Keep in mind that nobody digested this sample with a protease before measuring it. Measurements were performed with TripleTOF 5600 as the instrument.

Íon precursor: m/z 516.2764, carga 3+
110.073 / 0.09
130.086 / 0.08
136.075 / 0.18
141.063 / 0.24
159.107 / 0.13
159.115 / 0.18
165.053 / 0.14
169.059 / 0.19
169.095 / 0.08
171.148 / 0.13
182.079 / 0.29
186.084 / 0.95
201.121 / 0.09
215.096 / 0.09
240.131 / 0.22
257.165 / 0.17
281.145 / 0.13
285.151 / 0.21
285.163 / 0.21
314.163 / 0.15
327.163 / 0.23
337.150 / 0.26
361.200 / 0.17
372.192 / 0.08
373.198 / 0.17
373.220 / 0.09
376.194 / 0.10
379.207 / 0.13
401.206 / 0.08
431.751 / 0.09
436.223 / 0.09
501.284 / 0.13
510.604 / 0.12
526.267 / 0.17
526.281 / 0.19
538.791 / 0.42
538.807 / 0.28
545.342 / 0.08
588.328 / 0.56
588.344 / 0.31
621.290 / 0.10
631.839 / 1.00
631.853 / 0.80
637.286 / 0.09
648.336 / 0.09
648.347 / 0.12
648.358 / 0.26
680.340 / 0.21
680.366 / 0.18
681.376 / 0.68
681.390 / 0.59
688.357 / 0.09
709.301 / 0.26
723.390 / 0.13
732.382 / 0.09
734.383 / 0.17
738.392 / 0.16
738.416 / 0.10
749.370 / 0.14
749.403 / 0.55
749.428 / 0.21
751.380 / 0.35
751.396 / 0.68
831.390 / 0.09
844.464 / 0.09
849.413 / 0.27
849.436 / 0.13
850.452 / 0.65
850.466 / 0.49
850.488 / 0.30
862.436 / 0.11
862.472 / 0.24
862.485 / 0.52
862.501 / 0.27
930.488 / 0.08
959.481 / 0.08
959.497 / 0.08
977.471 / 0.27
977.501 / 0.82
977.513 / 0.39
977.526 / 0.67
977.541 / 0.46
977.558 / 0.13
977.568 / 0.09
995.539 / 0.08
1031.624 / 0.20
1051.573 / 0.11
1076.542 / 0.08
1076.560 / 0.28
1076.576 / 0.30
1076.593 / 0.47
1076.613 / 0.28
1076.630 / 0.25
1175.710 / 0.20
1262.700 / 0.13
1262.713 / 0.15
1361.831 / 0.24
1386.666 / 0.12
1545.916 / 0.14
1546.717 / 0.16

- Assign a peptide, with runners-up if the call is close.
  #1 ANVSVVDLTCRLEK (very strong)

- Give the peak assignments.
  130.086 -> y1-NH3 | 169.059 -> b2-NH3 | 186.084 -> b2 | 257.165 -> a3 | 285.151 -> b3 | 372.192 -> b4 | 373.198 -> internal CRL | 401.206 -> internal SVVD | 431.751 -> y7²⁺ | 510.604 -> precursor-NH3³⁺ | 538.791 -> y9²⁺ | 545.342 -> y4 | 588.328 -> y10²⁺ | 631.839 -> y11²⁺ | 648.347 -> y5 | 681.376 -> y12²⁺ | 732.382 -> y6-NH3 | 738.392 -> y13²⁺ | 749.403 -> y6 | 844.464 -> y7-H2O | 862.485 -> y7 | 959.497 -> y8-H2O | 977.513 -> y8 | 1076.576 -> y9 | 1262.700 -> y11

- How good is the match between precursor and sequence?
  With a calculated m/z of 516.2801, the error comes to -7.2 ppm.

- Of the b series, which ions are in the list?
  b2, b3 and b4.

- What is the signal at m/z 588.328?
  m/z 588.328, ion y10²⁺, the last 10 residues (VVDLTCRLEK), charge 2+.